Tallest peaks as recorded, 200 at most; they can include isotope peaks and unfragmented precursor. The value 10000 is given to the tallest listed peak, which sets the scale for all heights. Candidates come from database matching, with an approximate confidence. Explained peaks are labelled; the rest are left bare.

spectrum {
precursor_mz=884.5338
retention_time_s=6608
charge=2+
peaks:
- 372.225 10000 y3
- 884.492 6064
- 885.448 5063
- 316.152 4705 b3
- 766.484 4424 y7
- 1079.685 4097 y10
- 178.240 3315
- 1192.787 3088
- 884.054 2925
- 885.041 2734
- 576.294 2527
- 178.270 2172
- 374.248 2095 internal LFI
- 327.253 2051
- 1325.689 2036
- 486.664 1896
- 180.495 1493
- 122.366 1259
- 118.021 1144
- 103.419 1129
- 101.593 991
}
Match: ISDLFISILPIAIPQK
Assignment confidence: high, 90%
Mods: none; Precursor mass error: -0.9 ppm; Intensity explained: 39%; Measured neutral mass: 1767.053 Da

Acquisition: Recorded for this sample: organism: Saccharomyces cerevisiae. Protein digestion was performed with trypsin. Fragment ions were generated by HCD.